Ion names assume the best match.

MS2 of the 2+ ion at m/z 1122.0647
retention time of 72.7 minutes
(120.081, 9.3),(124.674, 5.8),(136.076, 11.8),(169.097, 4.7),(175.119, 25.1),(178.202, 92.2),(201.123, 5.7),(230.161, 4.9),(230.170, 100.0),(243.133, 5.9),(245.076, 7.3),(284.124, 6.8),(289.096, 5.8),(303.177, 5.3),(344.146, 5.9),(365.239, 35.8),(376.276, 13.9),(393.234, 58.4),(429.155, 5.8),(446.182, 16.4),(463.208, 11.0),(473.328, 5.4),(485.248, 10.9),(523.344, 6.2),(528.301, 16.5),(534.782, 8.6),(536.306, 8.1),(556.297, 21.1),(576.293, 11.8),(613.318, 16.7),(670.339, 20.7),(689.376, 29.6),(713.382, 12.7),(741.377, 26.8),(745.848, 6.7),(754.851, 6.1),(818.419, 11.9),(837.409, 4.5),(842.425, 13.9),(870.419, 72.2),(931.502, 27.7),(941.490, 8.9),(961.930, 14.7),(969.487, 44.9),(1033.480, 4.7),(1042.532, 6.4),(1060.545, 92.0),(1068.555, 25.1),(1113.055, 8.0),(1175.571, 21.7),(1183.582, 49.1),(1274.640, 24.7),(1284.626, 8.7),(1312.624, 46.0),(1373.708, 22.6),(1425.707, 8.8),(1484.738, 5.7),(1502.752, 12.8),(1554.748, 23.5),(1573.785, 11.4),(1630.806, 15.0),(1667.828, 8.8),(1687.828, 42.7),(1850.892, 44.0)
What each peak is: 136.076 imm. Y; 175.119 y1; 230.170 cleaved tag; 243.133 internal-EI; 245.076 internal-DE; 289.096 internal-C[Carbamidomethyl]Q; 303.177 y2; 344.146 internal-VDE; 365.239 a1; 393.234 b1; 446.182 y3-NH3; 463.208 y3; 528.301 a2; 556.297 b2; 576.293 y4; 613.318 b3; 670.339 b4; 689.376 y5; 713.382 a5; 741.377 b5; 818.419 y6; 842.425 a6; 870.419 b6; 931.502 y7; 941.490 a7; 969.487 b7; 1042.532 y8-H2O; 1060.545 y8; 1068.555 b8; 1113.055 p-H2O^2; 1175.571 y9; 1183.582 b9; 1274.640 y10; 1284.626 a10; 1312.624 b10; 1373.708 y11; 1425.707 b11; 1484.738 y12-H2O; 1502.752 y12; 1554.748 b12; 1573.785 y13; 1630.806 y14; 1667.828 b13; 1687.828 y15; 1850.892 y16
Candidate: [TMT6plex]-YYGGAEVVDEIELLC[Carbamidomethyl]QR (confidence 99%)
Modifications: a TMT 6/10/11-plex tag on the N-terminus and carbamidomethylation on C15; Chemical formula: C96[13C]4H156N23[15N]O32S; Calculated monoisotopic mass: 2242.1143 Da; Intensity explained: 83%; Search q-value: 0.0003; From protein: Serine hydroxymethyltransferase, mitochondrial (Shmt2, Q9CZN7); Organism: Mus musculus; Observed mass: 2242.115 Da; Residues the ladder does not order: none

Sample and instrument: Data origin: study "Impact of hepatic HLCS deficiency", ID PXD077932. The specimen is from Mus musculus. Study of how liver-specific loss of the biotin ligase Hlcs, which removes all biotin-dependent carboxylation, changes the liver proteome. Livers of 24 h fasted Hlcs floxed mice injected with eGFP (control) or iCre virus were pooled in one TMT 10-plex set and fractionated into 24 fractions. Experimental condition: run type: fraction series; material: liver; genotype: Hlcs floxed; time: 24 h fasted; tmt mix: eGFP-injected control and iCre-injected Hlcs liver knockout; fraction: 17. The digest was prepared with trypsin. Fragmentation was carried out by HCD, with Orbitrap Fusion Lumos as the instrument.